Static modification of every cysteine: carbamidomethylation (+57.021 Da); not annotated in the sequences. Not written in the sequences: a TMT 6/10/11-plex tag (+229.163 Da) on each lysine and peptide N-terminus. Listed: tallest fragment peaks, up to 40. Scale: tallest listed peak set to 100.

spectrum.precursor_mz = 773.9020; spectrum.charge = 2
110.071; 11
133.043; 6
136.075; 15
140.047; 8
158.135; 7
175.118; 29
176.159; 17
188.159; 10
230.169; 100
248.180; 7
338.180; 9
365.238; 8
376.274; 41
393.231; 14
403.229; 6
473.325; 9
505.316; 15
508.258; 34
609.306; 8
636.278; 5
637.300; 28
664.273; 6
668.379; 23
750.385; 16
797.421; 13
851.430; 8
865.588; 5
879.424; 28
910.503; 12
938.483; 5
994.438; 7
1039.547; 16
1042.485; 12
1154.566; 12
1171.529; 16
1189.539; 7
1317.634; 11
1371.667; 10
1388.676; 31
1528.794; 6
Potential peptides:
- YDELEYEK, 99%
PTMs: only the fixed ones | Precursor mass error: -4.8 ppm | Bond coverage: 7 of 7 | Source protein: Uncharacterized protein (NEMVEDRAFT_v1g246748, A7SQE6) | Organism: Nematostella vectensis
Fragment annotation: tag ion 230.169 | y1 376.274 | b2 508.258 | b3 637.300 | b5 879.424 | y3 668.379 | y6 1039.547 | b4 750.385 | b7 1171.529 | y2 505.316 | immonium Y 136.075 | b1 393.231 | y4 797.421 | y7 1154.566 | y5 910.503 | b6 1042.485 | a1 365.238 | a3 609.306 | a5 851.430

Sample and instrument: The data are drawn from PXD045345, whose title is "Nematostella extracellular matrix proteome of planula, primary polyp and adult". Sample: Nematostella vectensis. Recorded for this sample: material: decellularized mesoglea (extracellular matrix). The peptides come from proteins digested with trypsin. MS instrument: Q Exactive.